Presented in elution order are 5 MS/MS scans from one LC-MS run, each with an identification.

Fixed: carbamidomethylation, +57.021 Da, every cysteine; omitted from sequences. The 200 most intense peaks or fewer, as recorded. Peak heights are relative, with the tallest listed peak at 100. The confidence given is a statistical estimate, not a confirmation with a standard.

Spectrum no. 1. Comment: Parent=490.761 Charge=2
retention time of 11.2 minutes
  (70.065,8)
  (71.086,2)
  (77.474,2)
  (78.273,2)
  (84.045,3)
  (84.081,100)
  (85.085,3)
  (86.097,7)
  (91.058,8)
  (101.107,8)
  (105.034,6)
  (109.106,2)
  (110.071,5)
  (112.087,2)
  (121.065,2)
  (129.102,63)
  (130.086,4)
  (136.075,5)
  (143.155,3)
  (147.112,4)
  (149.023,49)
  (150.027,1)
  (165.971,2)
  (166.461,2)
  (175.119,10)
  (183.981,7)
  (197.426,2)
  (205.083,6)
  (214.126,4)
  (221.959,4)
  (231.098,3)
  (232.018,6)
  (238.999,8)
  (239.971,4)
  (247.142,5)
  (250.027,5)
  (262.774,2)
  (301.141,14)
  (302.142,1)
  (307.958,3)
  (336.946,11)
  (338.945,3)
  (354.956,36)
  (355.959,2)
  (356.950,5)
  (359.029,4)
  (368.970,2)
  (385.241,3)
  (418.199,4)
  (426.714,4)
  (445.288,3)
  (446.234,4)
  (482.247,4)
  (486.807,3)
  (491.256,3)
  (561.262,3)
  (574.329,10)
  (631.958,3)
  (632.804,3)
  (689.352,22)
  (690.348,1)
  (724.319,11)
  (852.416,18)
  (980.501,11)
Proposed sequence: KYDEAARK 99%
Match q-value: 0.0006
Assignments: 147.112: y1, 445.288: y4, 574.329: y5, 689.352: y6, 852.416: y7, 426.714: y7 2+, 129.102: y1-H2O, 130.086: y1-NH3, 418.199: y7-NH3 2+, 101.107: a1, 482.247: precursor-NH3 2+, 84.045: imm. E-H2O, 84.081: imm. K-NH3, 112.087: imm. R-NH3, 136.075: imm. Y, 85.085: imm. K-NH3 M+1

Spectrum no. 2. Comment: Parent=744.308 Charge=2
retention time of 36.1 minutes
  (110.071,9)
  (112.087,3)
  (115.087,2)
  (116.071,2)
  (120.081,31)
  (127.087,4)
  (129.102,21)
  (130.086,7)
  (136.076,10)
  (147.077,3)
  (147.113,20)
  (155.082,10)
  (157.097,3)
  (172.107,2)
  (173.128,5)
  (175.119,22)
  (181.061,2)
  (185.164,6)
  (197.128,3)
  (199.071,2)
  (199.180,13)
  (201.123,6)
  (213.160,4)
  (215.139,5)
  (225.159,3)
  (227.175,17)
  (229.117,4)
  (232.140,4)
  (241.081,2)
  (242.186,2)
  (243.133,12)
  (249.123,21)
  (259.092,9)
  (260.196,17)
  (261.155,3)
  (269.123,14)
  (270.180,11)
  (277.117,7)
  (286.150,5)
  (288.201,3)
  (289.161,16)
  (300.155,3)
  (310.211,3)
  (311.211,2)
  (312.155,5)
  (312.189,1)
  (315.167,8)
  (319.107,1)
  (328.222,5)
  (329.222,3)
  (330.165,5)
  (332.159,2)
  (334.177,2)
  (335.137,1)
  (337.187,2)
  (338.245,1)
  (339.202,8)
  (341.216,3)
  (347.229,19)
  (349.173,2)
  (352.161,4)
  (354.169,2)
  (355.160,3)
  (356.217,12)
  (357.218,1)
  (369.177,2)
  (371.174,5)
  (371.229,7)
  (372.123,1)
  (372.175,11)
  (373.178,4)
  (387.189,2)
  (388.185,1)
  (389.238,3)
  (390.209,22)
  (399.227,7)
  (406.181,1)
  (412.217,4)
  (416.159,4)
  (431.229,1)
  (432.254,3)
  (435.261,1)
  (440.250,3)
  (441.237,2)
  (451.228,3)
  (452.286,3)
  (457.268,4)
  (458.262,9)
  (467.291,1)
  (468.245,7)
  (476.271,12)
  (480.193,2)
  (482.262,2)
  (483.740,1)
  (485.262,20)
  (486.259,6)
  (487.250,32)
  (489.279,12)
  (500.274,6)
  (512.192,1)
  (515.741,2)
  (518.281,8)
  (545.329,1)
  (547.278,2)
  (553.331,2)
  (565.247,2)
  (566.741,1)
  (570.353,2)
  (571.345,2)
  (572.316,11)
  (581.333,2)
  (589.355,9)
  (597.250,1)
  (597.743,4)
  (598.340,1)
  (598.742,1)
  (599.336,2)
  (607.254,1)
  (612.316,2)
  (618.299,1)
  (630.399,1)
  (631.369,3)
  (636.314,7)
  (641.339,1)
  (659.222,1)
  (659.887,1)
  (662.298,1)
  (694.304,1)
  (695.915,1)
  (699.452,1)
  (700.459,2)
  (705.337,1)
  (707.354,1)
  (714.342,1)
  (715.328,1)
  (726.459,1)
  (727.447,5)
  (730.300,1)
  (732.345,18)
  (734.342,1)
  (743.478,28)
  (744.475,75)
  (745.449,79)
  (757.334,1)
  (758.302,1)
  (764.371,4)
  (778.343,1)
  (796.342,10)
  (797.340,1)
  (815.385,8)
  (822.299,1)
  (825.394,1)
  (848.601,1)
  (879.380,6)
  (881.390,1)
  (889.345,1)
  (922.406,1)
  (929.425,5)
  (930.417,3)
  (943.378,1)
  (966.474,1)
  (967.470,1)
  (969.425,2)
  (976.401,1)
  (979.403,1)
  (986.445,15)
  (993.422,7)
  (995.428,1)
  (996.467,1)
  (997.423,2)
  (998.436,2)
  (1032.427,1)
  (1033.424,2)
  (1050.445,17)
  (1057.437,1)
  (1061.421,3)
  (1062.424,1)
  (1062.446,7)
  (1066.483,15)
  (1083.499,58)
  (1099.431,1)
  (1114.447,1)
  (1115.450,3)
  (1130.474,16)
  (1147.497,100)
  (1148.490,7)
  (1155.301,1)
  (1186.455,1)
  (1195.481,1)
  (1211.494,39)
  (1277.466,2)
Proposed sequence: FEPGNM(ox)CM(ox)VTGGR 99%
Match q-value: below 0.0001
Assignments: 175.119: y1, 232.140: y2, 289.161: y3, 390.209: y4, 489.279: y5, 636.314: y6, 796.342: y7, 943.378: y8, 1114.447: y10, 1211.494: y11, 277.117: b2, 572.316: y6-CH4SO, 618.299: y6-H2O, 732.345: y7-CH4SO, 879.380: y8-CH4SO, 993.422: y9-CH4SO, 1050.445: y10-CH4SO, 1147.497: y11-CH4SO, 597.250: y11-H2O 2+, 597.743: y11-NH3 2+, 249.123: a2, 112.087: imm. R-NH3, 120.081: imm. F, 797.340: y7 M+1, 1148.490: y11-CH4SO M+1

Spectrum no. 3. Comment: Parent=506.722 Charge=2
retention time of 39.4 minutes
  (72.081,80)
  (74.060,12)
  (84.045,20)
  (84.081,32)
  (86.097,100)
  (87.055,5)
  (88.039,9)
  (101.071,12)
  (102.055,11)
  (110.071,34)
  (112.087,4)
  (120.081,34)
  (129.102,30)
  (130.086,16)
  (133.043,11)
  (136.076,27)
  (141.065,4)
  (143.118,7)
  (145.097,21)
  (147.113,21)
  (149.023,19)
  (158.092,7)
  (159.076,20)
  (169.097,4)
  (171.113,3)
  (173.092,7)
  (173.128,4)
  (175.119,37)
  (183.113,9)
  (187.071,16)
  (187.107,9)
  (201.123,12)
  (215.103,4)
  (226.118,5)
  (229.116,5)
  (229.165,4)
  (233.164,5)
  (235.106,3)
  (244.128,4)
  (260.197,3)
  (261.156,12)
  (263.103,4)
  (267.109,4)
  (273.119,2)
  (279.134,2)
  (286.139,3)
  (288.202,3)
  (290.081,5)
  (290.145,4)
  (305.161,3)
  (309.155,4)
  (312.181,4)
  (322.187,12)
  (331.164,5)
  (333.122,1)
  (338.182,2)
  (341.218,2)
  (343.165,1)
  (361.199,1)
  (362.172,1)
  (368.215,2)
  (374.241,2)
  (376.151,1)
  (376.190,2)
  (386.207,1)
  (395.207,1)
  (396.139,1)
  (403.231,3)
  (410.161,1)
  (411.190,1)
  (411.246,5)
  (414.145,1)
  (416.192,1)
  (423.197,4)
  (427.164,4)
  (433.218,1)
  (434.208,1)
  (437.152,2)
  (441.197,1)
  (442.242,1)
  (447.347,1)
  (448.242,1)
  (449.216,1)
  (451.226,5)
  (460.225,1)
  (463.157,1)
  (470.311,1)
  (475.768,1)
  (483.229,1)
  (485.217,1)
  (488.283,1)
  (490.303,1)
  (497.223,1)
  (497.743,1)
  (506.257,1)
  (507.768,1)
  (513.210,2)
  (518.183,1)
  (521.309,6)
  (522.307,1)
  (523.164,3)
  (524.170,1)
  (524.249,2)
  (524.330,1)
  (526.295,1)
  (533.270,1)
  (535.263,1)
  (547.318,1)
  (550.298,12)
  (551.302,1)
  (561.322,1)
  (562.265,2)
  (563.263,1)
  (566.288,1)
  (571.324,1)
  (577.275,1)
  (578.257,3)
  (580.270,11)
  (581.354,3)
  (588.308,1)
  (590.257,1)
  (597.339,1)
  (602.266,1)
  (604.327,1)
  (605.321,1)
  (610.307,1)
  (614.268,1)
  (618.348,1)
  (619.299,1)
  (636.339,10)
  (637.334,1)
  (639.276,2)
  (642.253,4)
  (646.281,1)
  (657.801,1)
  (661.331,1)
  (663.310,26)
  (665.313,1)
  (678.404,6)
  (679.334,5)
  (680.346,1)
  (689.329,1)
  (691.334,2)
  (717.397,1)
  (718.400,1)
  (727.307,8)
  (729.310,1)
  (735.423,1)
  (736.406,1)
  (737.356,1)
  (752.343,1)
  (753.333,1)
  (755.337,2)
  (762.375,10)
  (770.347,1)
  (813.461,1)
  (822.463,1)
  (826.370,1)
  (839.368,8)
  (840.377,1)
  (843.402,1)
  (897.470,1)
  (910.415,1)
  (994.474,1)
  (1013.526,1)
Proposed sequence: DAVM(ox)EEFR 99%
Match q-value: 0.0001
Assignments: 175.119: y1, 322.187: y2, 451.226: y3, 580.270: y4, 727.307: y5, 826.370: y6, 187.071: b2, 286.139: b3, 158.092: y1-NH3, 305.161: y2-NH3, 433.218: y3-H2O, 434.208: y3-NH3, 562.265: y4-H2O, 663.310: y5-CH4SO, 762.375: y6-CH4SO, 88.039: a1, 159.076: a2, 376.151: internal VM(ox)E, 72.081: imm. V, 84.045: imm. E-H2O, 102.055: imm. E, 112.087: imm. R-NH3, 120.081: imm. F, 563.263: y4-H2O M+1

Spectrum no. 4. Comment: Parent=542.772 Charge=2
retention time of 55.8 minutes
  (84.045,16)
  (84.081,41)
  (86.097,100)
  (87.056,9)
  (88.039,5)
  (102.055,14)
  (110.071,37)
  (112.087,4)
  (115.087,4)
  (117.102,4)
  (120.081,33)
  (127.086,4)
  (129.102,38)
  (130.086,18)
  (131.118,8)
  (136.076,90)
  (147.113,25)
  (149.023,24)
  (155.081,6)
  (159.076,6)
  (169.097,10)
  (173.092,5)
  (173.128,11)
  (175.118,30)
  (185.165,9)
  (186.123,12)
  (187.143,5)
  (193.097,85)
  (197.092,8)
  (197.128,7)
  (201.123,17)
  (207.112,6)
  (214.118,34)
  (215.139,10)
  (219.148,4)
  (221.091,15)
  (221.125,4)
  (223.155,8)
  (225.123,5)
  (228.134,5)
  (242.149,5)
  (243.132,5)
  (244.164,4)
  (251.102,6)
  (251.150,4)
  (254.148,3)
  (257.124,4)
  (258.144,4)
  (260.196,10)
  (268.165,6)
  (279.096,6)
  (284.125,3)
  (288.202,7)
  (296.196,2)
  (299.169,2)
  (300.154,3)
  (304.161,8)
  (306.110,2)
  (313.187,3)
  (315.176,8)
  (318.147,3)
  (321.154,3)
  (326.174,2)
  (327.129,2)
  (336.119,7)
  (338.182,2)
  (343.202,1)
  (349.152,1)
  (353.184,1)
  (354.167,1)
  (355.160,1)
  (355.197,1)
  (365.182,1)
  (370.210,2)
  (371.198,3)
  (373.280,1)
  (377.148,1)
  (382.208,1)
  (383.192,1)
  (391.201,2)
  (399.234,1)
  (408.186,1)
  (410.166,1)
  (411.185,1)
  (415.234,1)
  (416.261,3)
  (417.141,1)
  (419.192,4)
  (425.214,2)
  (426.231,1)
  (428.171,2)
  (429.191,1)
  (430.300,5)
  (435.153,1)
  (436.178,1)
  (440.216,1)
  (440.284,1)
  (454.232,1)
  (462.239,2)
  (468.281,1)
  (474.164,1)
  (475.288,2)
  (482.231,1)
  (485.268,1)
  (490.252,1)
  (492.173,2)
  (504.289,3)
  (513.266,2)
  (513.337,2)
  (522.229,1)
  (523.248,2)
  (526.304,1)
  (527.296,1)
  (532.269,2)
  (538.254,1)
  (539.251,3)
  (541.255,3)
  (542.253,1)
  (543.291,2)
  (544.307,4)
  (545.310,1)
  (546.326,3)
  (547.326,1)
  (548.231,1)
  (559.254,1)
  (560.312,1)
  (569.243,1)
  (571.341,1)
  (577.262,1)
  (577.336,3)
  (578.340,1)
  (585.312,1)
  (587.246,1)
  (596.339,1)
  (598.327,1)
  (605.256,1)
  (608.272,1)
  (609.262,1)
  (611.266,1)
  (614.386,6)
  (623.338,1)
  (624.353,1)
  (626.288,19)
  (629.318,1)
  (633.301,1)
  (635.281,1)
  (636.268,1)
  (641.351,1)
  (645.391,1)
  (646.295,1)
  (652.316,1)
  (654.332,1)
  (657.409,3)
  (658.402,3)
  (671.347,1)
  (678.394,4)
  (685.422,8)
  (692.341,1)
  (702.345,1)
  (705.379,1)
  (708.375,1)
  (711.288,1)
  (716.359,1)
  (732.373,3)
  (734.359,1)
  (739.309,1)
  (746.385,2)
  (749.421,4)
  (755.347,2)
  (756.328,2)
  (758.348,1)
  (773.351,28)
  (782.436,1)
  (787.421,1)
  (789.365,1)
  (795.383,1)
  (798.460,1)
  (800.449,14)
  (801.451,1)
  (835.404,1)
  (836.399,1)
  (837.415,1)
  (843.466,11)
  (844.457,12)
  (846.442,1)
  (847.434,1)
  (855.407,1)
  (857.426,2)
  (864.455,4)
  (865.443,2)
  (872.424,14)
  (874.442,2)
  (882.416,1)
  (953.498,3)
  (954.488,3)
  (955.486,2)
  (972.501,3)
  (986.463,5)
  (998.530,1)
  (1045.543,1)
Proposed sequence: GYDATM(ox)GIIK 99%
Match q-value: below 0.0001
Assignments: 147.113: y1, 260.196: y2, 373.280: y3, 430.300: y4, 577.336: y5, 749.421: y7, 864.455: y8, 221.091: b2, 336.119: b3, 129.102: y1-H2O, 130.086: y1-NH3, 513.337: y5-CH4SO, 560.312: y5-NH3, 614.386: y6-CH4SO, 685.422: y7-CH4SO, 800.449: y8-CH4SO, 846.442: y8-H2O, 193.097: a2, 306.110: internal TM(ox)G, 318.147: internal M(ox)GI, 377.148: internal ATM(ox)G, 419.192: internal TM(ox)GI, 435.153: internal DATM(ox), 84.081: imm. K-NH3, 86.097: imm. L/I, 88.039: imm. D, 136.076: imm. Y, 578.340: y5 M+1, 801.451: y8-CH4SO M+1

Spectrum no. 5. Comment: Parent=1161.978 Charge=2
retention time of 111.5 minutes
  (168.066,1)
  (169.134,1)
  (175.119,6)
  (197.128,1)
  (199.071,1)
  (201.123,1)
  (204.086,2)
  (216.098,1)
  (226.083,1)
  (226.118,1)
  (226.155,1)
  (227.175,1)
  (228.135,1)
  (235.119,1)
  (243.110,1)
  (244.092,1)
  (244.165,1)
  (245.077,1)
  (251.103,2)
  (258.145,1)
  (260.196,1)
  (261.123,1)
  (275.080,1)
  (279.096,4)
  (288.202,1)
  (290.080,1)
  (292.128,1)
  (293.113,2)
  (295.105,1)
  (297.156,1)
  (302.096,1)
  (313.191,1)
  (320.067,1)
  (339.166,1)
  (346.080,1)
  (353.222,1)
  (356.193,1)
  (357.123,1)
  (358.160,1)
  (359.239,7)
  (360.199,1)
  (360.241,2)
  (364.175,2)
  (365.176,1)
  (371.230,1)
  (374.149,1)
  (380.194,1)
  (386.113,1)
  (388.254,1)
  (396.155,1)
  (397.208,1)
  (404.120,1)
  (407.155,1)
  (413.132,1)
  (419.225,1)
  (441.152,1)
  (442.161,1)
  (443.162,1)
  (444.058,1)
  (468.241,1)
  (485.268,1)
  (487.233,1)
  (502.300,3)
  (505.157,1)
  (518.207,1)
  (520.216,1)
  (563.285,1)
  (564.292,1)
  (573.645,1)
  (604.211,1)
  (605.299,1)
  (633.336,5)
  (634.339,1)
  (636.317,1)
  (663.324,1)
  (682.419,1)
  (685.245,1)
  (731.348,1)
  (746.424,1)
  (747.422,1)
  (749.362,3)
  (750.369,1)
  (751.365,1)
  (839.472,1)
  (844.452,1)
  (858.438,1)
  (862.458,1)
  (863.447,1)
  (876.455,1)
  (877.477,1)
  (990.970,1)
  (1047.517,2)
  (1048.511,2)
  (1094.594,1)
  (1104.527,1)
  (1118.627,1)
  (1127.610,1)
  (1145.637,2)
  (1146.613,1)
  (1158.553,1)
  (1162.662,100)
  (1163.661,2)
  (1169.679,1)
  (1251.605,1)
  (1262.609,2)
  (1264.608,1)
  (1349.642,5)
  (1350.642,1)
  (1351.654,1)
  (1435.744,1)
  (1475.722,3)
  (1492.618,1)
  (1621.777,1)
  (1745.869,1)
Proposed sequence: YDYENCESSQGDEIMNQLK 99%
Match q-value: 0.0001
Assignments: 260.196: y2, 388.254: y3, 502.300: y4, 633.336: y5, 746.424: y6, 1047.517: y9, 1262.609: y11, 1349.642: y12, 279.096: b2, 442.161: b3, 685.245: b5, 371.230: y3-NH3, 485.268: y4-NH3, 858.438: y7-NH3, 1158.553: y10-NH3, 251.103: a2, 302.096: internal GDE, 356.193: internal NQL, 358.160: internal DEI, 374.149: internal MNQ, 407.155: internal YEN, 487.233: internal IMNQ, 443.162: b3 M+1, 634.339: y5 M+1, 747.422: y6 M+1, 1350.642: y12 M+1, 1351.654: y12 M+2

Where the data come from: Organism: Schistosoma mansoni. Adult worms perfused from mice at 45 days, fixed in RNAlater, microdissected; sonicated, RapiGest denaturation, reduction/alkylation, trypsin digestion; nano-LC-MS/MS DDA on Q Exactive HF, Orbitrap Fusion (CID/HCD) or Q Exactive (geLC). Experimental condition: material: male head; time: adult, 45 days after mouse infection; sex: male. The proteins were cleaved with trypsin.